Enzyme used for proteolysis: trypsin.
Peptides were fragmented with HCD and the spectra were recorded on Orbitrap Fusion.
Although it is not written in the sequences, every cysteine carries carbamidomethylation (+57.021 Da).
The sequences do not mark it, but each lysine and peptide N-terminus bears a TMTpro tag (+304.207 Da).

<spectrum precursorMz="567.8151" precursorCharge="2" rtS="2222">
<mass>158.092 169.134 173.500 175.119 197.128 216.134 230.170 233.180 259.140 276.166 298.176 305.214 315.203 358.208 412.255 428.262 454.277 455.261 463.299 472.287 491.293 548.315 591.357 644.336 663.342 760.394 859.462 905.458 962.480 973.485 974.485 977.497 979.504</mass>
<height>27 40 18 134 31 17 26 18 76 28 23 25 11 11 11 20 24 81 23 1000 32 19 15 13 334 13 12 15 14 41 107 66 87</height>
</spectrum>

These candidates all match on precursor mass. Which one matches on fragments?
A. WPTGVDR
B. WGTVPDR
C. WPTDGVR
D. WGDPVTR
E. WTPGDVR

D, WGDPVTR. Per candidate, the matched b and y ions number 3 for A, 4 for B, 3 for C, 9 for D and 3 for E.

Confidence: confident
Fragment matches:
158.09	y1-NH3
169.13	PV-CO internal
175.12	y1
197.13	PV internal
259.14	y2-NH3
276.17	y2
298.18	PVT internal
305.21	whole tag
358.21	y3-NH3
454.28	y4-H2O
455.26	y4-NH3
463.30	a1
472.29	y4
491.29	b1
548.32	b2
644.34	y6
663.34	b3
760.39	b4
859.46	b5